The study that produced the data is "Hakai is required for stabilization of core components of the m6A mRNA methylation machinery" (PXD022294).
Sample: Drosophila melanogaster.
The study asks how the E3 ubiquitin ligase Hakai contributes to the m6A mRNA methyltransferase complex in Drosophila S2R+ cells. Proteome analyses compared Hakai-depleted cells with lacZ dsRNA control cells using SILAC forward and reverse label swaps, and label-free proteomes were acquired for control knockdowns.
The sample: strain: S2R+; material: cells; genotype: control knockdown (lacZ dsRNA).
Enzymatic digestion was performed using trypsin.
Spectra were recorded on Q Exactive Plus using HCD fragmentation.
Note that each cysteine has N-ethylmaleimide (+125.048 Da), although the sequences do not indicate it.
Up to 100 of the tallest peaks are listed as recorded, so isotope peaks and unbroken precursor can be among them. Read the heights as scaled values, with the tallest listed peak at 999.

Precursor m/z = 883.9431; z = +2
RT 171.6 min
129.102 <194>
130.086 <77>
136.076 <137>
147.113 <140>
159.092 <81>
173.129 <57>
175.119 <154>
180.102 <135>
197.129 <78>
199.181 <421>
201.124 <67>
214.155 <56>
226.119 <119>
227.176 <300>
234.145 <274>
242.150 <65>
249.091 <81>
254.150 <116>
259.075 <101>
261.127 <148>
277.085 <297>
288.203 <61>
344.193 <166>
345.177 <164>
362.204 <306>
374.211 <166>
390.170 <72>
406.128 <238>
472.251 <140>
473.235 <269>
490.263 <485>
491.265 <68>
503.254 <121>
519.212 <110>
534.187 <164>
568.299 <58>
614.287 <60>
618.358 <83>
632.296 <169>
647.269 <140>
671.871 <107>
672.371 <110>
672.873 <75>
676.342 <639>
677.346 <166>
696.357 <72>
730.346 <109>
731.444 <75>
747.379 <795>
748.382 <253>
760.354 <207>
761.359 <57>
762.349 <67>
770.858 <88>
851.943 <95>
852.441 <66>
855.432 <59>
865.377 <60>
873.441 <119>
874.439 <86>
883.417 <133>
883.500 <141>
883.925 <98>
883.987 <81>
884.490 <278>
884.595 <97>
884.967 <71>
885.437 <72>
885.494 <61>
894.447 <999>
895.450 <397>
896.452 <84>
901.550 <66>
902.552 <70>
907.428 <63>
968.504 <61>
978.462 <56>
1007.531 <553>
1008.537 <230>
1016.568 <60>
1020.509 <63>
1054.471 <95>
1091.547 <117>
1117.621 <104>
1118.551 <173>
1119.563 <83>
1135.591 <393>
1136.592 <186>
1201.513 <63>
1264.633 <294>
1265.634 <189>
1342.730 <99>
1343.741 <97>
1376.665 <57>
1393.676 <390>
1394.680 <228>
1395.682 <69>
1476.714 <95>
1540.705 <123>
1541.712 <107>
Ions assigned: 129.102 [y1-H2O]; 130.086 [y1-NH3]; 147.113 [y1]; 159.092 [immonium W]; 199.181 [a2]; 214.155 [internal-QL-CO]; 227.176 [b2]; 234.145 [y2]; 242.150 [internal-QL]; 249.091 [internal-M(+15.99)E-CO]; 259.075 [internal-M(+15.99)E-H2O]; 261.127 [internal-LM(+15.99)]; 277.085 [internal-M(+15.99)E]; 344.193 [y3-H2O]; 345.177 [y3-NH3]; 362.204 [y3]; 374.211 [b3]; 390.170 [internal-LM(+15.99)E]; 406.128 [internal-M(+15.99)EE]; 472.251 [y4-H2O]; 473.235 [y4-NH3]; 490.263 [y4]; 491.265 [y4 13C]; 503.254 [b4]; 519.212 [internal-LM(+15.99)EE]; 534.187 [internal-M(+15.99)EEQ]; 568.299 [y9++]; 614.287 [b5-H2O]; 632.296 [b5]; 676.342 [y5]; 677.346 [y5 13C]; 696.357 [b6-CH4SO]; 730.346 [y6-NH3]; 747.379 [y6]; 748.382 [y6 13C]; 760.354 [b6]; 761.359 [b6 13C]; 762.349 [y12-NH3++]; 770.858 [y12++]; 851.943 [p-CH4SO++]; 852.441 [p-CH4SO++ 13C]; 855.432 [b7-H2O]; 873.441 [b7]; 874.439 [b7 13C]; 894.447 [y7]; 895.450 [y7 13C]; 896.452 [y7 13C2]; 1007.531 [y8]; 1008.537 [y8 13C]; 1020.509 [b8]; 1091.547 [b9]; 1135.591 [y9]; 1136.592 [y9 13C]; 1264.633 [y10]; 1265.634 [y10 13C]; 1393.676 [y11]; 1394.680 [y11 13C]; 1395.682 [y11 13C2]; 1476.714 [y12-CH4SO]; 1540.705 [y12]; 1541.712 [y12 13C]
Proposed peptide: LLM(+15.99)EEQLFAWQQSK (confidence 99%)
Elemental formula: C80H123N19O24S
Precursor mass error: +0.4 ppm
Bond coverage: 12 of 13
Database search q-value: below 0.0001
Protein: Nuclear pore complex protein Nup98-Nup96 (Nup98-96, Q9VCH5)
Taxon: Drosophila melanogaster
Residues whose order the peaks leave open: none